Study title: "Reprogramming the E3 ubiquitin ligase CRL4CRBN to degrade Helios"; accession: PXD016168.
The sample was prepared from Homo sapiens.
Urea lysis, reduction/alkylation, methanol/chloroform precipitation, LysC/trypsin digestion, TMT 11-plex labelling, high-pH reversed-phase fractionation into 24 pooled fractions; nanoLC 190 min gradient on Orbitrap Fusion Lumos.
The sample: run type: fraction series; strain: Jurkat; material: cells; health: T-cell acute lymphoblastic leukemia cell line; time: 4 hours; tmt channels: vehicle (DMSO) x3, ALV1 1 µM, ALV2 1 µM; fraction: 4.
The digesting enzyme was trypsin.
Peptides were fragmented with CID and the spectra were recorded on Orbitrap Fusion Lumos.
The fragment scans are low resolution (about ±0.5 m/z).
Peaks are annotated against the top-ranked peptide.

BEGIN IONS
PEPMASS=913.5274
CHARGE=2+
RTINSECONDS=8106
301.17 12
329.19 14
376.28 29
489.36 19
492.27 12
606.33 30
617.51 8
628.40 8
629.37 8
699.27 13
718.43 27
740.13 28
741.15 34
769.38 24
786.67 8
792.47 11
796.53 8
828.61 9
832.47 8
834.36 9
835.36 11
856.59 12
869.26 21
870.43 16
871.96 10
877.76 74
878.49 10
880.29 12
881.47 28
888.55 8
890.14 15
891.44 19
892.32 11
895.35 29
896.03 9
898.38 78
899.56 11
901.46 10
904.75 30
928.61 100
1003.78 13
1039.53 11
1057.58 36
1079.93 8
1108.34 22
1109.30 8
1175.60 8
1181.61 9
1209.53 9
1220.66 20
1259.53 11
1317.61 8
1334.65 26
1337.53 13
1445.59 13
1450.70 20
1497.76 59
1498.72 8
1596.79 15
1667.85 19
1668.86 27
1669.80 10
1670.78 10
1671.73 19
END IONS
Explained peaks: 928.61 is y6, 898.38 is b5, 1497.76 is y10, 1057.58 is y7, 606.33 is b3, 904.75 is precursor-18^2, 376.28 is y1, 881.47 is b5-17, 718.43 is y4, 1334.65 is y9, 769.38 is b4, 1220.66 is y8, 1450.70 is b10, 489.36 is y2, 329.19 is b1, 1337.53 is b9, 492.27 is b2, 301.17 is a1, 899.56 is b5 isotope, 1181.61 is a8, 1209.53 is b8, 617.51 is y3, 1498.72 is y10 isotope, 1317.61 is y9-17
Peptide call: [TMT6plex]-VYNYEPLTQLK[TMT6plex] [0.99]
Chemical formula: C80[13C]8H138N16[15N]2O23
Taxon: Homo sapiens